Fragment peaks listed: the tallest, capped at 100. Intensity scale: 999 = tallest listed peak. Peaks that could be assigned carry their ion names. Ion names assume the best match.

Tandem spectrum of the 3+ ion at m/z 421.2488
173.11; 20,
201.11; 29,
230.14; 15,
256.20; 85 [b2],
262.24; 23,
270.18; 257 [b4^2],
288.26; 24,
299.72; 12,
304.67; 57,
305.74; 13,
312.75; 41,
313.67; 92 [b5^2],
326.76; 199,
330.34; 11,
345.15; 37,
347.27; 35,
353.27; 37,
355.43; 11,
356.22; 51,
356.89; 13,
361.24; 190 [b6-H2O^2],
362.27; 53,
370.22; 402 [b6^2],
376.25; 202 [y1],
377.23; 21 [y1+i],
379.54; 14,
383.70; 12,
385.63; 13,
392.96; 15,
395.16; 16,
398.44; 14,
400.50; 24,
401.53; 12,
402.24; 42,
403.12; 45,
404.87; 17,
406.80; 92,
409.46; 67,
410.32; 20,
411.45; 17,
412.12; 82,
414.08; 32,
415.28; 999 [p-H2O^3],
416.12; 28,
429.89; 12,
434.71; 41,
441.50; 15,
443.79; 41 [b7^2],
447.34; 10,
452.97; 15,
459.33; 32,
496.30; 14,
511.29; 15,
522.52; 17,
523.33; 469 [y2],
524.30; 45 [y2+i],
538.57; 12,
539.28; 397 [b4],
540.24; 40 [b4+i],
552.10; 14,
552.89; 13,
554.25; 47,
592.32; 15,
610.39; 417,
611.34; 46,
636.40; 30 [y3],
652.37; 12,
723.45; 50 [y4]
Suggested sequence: VRWPSLM(ox)K(tmt) [0.70]; (tmt)-DAVHSFK(tmt) [0.05]
More than one sequence is compatible with the scan.
Neutral mass: 1260.725 Da

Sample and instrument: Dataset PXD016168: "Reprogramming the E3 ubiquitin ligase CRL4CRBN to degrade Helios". Organism: Homo sapiens. Protein digestion was performed with trypsin. Data were collected with CID fragmentation on Orbitrap Fusion Lumos. Fragments were measured at unit resolution, so match them within 0.5 m/z.